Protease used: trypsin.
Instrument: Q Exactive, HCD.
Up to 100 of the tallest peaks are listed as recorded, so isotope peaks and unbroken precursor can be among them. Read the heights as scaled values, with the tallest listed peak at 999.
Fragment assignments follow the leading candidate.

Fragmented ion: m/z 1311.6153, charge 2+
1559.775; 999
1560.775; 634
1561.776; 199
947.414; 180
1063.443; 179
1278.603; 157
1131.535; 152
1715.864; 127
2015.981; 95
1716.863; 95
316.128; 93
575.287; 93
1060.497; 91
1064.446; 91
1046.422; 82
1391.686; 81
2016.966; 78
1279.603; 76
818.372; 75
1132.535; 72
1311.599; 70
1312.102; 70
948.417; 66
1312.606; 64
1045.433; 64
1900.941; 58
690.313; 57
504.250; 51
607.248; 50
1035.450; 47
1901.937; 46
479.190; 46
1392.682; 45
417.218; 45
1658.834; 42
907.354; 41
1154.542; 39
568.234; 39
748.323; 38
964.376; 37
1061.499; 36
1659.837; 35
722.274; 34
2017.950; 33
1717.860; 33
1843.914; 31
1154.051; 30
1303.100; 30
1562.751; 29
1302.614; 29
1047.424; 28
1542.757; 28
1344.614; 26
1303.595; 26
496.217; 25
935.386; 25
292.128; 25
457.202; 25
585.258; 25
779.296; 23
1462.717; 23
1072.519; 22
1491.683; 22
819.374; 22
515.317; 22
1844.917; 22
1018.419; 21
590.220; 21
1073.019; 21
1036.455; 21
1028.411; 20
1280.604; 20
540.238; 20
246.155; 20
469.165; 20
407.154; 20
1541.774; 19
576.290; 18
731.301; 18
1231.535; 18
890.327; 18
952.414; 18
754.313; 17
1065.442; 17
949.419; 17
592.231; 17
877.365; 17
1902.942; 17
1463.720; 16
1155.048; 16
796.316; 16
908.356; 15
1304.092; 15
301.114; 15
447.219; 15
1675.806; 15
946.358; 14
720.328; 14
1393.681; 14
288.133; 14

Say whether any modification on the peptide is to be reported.
Reportable modification: yes; deamidation on N5.

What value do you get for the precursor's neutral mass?
Applying (m/z − 1.00728) × 2 yields 2621.216 Da.

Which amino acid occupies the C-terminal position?
R, arginine.

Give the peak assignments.
246.155 (y_2); 417.218 (y_4); 504.250 (y_5); 575.287 (y_6); 690.313 (y_7); 818.372 (y_8); 947.414 (y_9); 1060.497 (y_10); 1131.535 (y_11); 1278.603 (y_12); 1391.686 (y_13); 1462.717 (y_14); 1559.775 (y_15); 1658.834 (y_16); 1715.864 (y_17); 1843.914 (y_18); 1900.941 (y_19); 2015.981 (y_20); 1072.519 (y_21^2+); 1154.051 (y_22^2+); 316.128 (b_2); 479.190 (b_3); 607.248 (b_4); 722.274 (b_5); 779.296 (b_6); 907.354 (b_7); 964.376 (b_8); 1063.443 (b_9); 1231.535 (b_11); 1344.614 (b_12); 1491.683 (b_13); 1675.806 (b_15); 1541.774 (y_15-H2O); 1542.757 (y_15-NH3); 590.220 (b_4-NH3); 890.327 (b_7-NH3); 946.358 (b_8-H2O); 1045.433 (b_9-H2O); 1046.422 (b_9-NH3); 288.133 (a_2); 1035.450 (a_9); 1302.614 (prec-H2O^2+); 292.128 (int(YQ)); 301.114 (int(QN(+0.98)G)); 407.154 (int(YQN(+0.98))); 576.290 (y_6 M+1); 819.374 (y_8 M+1); 908.356 (b_7 M+1); 948.417 (y_9 M+1); 949.419 (y_9 M+2); 1036.455 (a_9 M+1); 1047.424 (b_9-NH3 M+1); 1061.499 (y_10 M+1); 1064.446 (b_9 M+1); 1065.442 (b_9 M+2); 1073.019 (y_21^2+ M+1); 1132.535 (y_11 M+1); 1279.603 (y_12 M+1); 1280.604 (y_12 M+2); 1392.682 (y_13 M+1); 1393.681 (y_13 M+2); 1463.720 (y_14 M+1); 1560.775 (y_15 M+1); 1561.776 (y_15 M+2); 1659.837 (y_16 M+1); 1716.863 (y_17 M+1); 1717.860 (y_17 M+2); 1844.917 (y_18 M+1); 1901.937 (y_19 M+1); 1902.942 (y_19 M+2)

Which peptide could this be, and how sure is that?
WEYQN(+0.98)GQGVPALFAIEQDASGNAR - 99%

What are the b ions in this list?
b2, b3, b4, b5, b6, b7, b8, b9, b11, b12, b13 and b15.

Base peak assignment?
It is y_15 at m/z 1559.775: the last 15 residues (PALFAIEQDASGNAR), charge 1+.

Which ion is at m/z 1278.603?
m/z 1278.603 represents y_12, namely the last 12 residues (FAIEQDASGNAR), charge 1+.

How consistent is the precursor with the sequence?
theoretical_mz=1311.6146; error=+0.5 ppm.